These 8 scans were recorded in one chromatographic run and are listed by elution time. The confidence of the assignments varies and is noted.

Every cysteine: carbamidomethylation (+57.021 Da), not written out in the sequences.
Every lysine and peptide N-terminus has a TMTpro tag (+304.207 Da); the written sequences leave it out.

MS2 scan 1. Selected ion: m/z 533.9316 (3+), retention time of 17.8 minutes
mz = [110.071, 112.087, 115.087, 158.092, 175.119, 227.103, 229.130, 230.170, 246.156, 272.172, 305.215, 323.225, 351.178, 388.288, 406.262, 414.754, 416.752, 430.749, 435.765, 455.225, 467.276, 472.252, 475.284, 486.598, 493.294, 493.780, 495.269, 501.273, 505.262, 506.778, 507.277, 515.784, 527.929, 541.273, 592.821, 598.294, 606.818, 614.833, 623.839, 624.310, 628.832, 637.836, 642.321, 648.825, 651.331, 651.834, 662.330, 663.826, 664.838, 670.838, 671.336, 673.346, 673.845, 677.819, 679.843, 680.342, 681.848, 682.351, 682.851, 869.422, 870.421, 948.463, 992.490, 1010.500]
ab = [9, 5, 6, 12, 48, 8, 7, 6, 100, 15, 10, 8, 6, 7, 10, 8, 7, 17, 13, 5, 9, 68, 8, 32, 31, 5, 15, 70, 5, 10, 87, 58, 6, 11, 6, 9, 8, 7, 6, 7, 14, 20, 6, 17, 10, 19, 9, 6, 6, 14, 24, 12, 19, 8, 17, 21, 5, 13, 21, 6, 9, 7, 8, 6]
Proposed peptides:
* TSPGGRTS(+79.97)PEAR 0.98
Calculated mass: 1598.7738 Da | Error: -0.5 ppm | Species: Homo sapiens | Precursor neutral mass: 1598.773 Da
Interpreted peaks: y1+ (175.12) | y2+ (246.16) | y4+ (472.25) | b1+ (406.26) | b2+ (493.29) | b6++ (430.75) | b10++ (677.82) | y1-NH3+ (158.09) | y2-NH3+ (229.13) | y4-NH3+ (455.23) | y5-H3PO4+ (541.27) | y6-H3PO4+ (642.32) | y10-H3PO4++ (505.26) | b2-H2O+ (475.28) | b8-H3PO4++ (515.78) | b10-H3PO4++ (628.83) | precursor-H3PO4+++ (501.27) | precursor-H2O+++ (527.93) | internal PE (227.10) | imm R-NH3 (112.09) | tag ion (305.22)

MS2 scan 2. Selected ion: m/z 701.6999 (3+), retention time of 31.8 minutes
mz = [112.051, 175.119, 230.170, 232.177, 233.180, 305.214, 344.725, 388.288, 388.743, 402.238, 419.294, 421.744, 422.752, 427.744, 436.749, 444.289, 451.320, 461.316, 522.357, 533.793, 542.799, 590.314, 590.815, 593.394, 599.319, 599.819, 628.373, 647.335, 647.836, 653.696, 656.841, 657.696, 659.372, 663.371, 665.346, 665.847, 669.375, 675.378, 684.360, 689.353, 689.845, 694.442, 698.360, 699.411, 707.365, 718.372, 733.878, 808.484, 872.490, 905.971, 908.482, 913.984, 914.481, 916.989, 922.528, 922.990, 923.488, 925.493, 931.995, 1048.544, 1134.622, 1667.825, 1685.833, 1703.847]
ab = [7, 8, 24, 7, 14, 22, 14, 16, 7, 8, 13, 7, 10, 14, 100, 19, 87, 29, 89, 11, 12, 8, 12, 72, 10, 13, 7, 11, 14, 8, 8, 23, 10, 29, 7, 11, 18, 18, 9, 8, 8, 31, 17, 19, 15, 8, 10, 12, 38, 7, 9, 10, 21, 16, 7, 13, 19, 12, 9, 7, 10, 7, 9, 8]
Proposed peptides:
* RPSASS(+79.97)PNNNTAAK 0.98
Calculated mass: 2102.0767 Da | Error: +0.6 ppm | Species: Homo sapiens | Precursor neutral mass: 2102.078 Da
Interpreted peaks: y1+ (451.32) | y2+ (522.36) | y3+ (593.39) | y4+ (694.44) | y5+ (808.48) | y6+ (922.53) | b1+ (461.32) | b5++ (402.24) | b3-NH3+ (628.37) | b4-NH3+ (699.41) | b6-H3PO4+ (872.49) | b6-H3PO4++ (436.75) | b9-H3PO4++ (599.32) | tag ion (305.21) | b9-H3PO4++ 13C (599.82)

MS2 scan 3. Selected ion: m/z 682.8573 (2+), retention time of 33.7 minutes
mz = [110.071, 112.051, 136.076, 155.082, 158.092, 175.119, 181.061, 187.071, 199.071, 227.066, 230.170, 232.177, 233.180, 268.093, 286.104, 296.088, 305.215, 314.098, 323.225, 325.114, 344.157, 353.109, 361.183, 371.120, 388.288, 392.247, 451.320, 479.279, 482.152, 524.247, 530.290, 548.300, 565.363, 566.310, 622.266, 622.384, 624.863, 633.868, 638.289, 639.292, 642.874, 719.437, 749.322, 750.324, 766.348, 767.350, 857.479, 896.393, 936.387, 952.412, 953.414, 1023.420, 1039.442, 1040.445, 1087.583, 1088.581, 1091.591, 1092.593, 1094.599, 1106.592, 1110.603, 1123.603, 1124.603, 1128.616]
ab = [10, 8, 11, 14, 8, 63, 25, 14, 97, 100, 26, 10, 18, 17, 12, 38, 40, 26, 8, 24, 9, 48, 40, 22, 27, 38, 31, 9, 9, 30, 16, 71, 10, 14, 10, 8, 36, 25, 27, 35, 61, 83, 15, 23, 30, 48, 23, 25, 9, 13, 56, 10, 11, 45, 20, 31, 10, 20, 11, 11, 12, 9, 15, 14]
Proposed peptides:
* SSS(+79.97)PGNK 0.98
Calculated mass: 1363.6994 Da | Error: +0.5 ppm | Species: Homo sapiens | Precursor neutral mass: 1363.700 Da
Interpreted peaks: y1+ (451.32) | y2+ (565.36) | y3+ (622.38) | y4+ (719.44) | b1+ (392.25) | b2+ (479.28) | b3-H3PO4+ (548.30) | precursor-H3PO4++ (633.87) | tag ion (305.22)

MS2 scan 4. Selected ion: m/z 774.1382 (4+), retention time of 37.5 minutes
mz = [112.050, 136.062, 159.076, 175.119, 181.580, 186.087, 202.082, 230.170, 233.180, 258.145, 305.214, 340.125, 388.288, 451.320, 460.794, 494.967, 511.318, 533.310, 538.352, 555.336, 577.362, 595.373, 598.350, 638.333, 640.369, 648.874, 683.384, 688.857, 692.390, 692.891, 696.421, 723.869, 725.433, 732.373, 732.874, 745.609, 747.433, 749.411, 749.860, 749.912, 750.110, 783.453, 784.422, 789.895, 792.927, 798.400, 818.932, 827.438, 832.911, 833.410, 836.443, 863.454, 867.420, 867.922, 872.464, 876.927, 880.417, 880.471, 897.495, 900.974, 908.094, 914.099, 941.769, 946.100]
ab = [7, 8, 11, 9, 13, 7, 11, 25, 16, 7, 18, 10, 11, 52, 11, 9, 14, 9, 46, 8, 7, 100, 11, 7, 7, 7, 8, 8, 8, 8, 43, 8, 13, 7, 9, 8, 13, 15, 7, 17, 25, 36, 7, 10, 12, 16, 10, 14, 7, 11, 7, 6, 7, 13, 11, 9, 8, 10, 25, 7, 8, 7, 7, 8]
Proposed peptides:
* KNS(+79.97)TSSTSNSSAGNNANSTGSK 0.90
* KNST(+79.97)SSTSNSSAGNNANSTGSK 0.10
Too few site-determining ions to place the modification firmly.
Calculated mass: 3092.5193 Da | Error: +1.4 ppm | Species: Homo sapiens | Precursor neutral mass: 3092.524 Da
Interpreted peaks, assuming the first: y1+ (451.32) | y2+ (538.35) | y3+ (595.37) | y4+ (696.42) | y5+ (783.45) | y6+ (897.50) | b9++ (798.40) | y3-H2O+ (577.36) | y6-NH3+ (880.47) | b3-H3PO4++ (460.79) | b4-H3PO4++ (511.32) | b6-H3PO4++ (598.35) | b6-H2O++ (638.33) | b7-H3PO4++ (648.87) | b7-H2O++ (688.86) | b8-H3PO4++ (692.39) | b8-H2O++ (732.37) | b9-H3PO4++ (749.41) | b10-H3PO4++ (792.93) | b10-H2O++ (832.91) | b11-H3PO4++ (836.44) | internal SA (159.08) | internal NA (186.09) | internal SN (202.08) | tag ion (305.21) | b8-H3PO4++ 13C (692.89) | b8-H2O++ 13C (732.87) | b9-H3PO4++ 13C (749.91) | b10-H2O++ 13C (833.41)

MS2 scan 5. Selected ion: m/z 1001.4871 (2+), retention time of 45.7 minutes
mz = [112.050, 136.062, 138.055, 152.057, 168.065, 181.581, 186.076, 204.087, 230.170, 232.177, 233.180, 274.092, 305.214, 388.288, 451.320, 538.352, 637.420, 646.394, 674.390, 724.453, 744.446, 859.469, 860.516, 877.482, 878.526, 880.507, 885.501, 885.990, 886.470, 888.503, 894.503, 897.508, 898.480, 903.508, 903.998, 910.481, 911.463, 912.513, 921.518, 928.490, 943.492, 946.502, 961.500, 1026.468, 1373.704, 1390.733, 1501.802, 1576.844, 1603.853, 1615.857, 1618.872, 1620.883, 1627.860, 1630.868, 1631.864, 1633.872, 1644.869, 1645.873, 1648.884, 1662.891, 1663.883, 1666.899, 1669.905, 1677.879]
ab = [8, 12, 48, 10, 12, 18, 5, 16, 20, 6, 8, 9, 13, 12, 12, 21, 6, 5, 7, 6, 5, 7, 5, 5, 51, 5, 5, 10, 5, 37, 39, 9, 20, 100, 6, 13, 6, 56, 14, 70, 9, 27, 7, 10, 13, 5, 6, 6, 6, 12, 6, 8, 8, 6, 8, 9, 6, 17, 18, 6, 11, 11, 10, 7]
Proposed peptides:
* GS(+79.97)SRQGS(+79.97)PGSVSK 0.45
* GSS(+79.97)RQGS(+79.97)PGSVSK 0.45
Too few site-determining ions to place the modification firmly.
Species: Homo sapiens | Precursor neutral mass: 2000.960 Da
Interpreted peaks, assuming the first: y1+ (451.32) | y2+ (538.35) | y3+ (637.42) | y4+ (724.45) | y6+ (878.53) | y6-H2O+ (860.52) | b4-H3PO4+ (674.39) | b6-H3PO4+ (859.47) | b7-H3PO4+ (1026.47) | tag ion (305.21)

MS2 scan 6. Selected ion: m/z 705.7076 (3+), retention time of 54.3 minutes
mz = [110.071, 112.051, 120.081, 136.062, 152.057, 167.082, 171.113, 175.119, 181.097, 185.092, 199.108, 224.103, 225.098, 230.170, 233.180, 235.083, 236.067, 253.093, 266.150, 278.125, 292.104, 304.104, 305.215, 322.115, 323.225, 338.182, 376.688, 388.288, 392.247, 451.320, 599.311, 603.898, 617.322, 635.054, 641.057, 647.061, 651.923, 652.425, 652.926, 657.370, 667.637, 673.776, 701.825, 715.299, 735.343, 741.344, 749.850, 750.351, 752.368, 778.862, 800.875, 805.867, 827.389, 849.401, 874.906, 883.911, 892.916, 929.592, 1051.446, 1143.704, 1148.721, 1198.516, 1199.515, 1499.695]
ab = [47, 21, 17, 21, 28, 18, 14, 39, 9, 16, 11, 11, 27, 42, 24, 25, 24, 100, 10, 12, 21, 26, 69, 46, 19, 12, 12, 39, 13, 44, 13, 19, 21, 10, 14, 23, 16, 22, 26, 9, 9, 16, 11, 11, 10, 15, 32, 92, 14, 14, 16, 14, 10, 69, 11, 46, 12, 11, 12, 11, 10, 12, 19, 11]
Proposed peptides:
* SS(+79.97)SS(+79.97)PPPKQK 0.50
* SSS(+79.97)S(+79.97)PPPKQK 0.30
* SS(+79.97)S(+79.97)SPPPKQK 0.05
Too few site-determining ions to place the modification firmly.
Species: Homo sapiens | Precursor neutral mass: 2114.101 Da
Interpreted peaks, assuming the first: y1+ (451.32) | y6++ (651.92) | b1+ (392.25) | b4-H3PO4+ (715.30) | tag ion (305.22) | y6++ 13C (652.43) | y6++ 13C2 (652.93)

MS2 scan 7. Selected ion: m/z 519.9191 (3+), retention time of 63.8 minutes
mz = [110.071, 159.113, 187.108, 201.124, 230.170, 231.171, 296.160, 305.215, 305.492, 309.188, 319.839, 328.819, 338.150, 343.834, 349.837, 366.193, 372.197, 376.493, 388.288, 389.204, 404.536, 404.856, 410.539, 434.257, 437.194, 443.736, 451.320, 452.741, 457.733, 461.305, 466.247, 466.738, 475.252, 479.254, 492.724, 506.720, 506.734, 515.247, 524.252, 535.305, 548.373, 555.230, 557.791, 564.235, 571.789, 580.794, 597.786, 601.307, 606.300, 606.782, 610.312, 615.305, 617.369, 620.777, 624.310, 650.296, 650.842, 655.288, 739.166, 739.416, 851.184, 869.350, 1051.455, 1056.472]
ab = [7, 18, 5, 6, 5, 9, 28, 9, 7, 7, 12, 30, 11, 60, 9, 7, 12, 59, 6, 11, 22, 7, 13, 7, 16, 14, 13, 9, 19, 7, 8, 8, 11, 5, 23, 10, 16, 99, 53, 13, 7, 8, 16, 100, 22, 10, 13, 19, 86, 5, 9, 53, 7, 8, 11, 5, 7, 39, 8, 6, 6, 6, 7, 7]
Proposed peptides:
* S(+79.97)RSCHDLSVL 0.60
* SRS(+79.97)CHDLSVL 0.35
Too few site-determining ions to place the modification firmly.
Species: Homo sapiens | Precursor neutral mass: 1556.735 Da
Interpreted peaks, assuming the first: y2+ (231.17) | b5++ (506.72) | b6++ (564.24) | b7++ (620.78) | b2-H2O+ (610.31) | b3-H3PO4+ (617.37) | b3-H3PO4++ (309.19) | b4-H3PO4++ (389.20) | b5-H3PO4++ (457.73) | b6-H3PO4++ (515.25) | b6-H2O++ (555.23) | b7-H3PO4++ (571.79) | b8-H3PO4++ (615.31) | b8-H2O++ (655.29) | imm H (110.07) | tag ion (305.22)

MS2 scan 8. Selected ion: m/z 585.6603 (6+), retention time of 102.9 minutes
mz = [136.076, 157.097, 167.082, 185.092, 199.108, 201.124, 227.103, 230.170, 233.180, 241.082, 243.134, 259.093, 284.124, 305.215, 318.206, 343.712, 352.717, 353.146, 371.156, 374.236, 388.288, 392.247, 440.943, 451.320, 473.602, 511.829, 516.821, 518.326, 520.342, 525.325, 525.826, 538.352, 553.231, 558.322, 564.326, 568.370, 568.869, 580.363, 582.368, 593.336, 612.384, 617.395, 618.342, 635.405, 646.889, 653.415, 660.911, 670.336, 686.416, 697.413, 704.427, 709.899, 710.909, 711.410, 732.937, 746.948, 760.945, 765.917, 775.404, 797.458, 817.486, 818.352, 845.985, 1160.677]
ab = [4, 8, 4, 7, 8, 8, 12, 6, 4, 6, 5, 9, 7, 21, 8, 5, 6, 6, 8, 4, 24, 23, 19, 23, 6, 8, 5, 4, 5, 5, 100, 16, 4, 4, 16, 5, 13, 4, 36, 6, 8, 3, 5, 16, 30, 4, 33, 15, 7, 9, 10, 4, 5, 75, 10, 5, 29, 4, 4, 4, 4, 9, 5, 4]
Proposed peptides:
* SPEKIEEVLSPEGSPSKS(+79.97)PSK 0.98
Calculated mass: 3507.9220 Da | Error: -1.1 ppm | Species: Homo sapiens | Precursor neutral mass: 3507.918 Da
Interpreted peaks: y1+ (451.32) | y2+ (538.35) | y3+ (635.41) | y3++ (318.21) | y7++ (709.90) | y7+++ (473.60) | b1+ (392.25) | b3+ (618.34) | b4++ (525.83) | b5++ (582.37) | b6++ (646.89) | b7++ (711.41) | b8++ (760.95) | b9++ (817.49) | y2-H2O+ (520.34) | y3-H2O+ (617.40) | y4-H3PO4+ (704.43) | y4-H3PO4++ (352.72) | y5-H3PO4++ (568.87) | y6-H3PO4++ (612.38) | y7-H3PO4++ (660.91) | y9-H3PO4++ (732.94) | y10-H3PO4++ (797.46) | y11-H3PO4++ (845.99) | b4-H2O++ (516.82) | internal SP-CO (157.10) | internal SP-H2O (167.08) | internal SP (185.09) | internal PE-CO (199.11) | internal LS (201.12) | internal PE (227.10) | internal EE-H2O (241.08) | internal IE (243.13) | internal EE (259.09) | internal PEG (284.12) | internal SPEG (371.16) | tag ion (305.22)

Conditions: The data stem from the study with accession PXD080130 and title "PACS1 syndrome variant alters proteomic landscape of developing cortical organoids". The sample was prepared from Homo sapiens. Sample conditions: material: cortical organoids. Digest: trypsin. Instrument: Orbitrap Fusion Lumos; fragmentation: HCD.